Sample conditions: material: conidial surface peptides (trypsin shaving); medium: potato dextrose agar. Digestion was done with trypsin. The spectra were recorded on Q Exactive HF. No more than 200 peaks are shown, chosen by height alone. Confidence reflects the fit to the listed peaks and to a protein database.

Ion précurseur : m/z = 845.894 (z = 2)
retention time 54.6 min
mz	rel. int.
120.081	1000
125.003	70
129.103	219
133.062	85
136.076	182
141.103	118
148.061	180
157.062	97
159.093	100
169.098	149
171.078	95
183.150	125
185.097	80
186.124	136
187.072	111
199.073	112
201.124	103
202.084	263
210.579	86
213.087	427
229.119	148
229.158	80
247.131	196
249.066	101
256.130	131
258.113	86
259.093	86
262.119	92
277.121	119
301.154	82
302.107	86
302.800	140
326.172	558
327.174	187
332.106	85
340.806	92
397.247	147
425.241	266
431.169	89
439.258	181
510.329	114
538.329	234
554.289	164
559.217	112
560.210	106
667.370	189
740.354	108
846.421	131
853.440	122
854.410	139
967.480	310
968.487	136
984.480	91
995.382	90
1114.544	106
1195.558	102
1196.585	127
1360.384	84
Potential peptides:
* IPDLVEGENFESNVE [99%]
Modified residues: none
Intensity explained: 47%
Cleavages seen: 9 of 14
Neutral mass: 1689.773 Da
Cleavage: one end was not made by the enzyme
Residues whose order the peaks leave open: I1-D3, G7-E8, E11-N13
Annotated peaks: 120.081 immonium F; 326.172 b3; 967.480 b9; 425.241 int PDLV; 538.329 b5; 247.131 y2; 667.370 b6; 327.174 b3 13C; 439.258 b4; 148.061 y1; 554.289 int PDLVE; 229.119 y2-18; 968.487 b9 13C; 183.150 a2; 853.440 b8; 510.329 a5; 1114.544 b10; 301.154 int SNV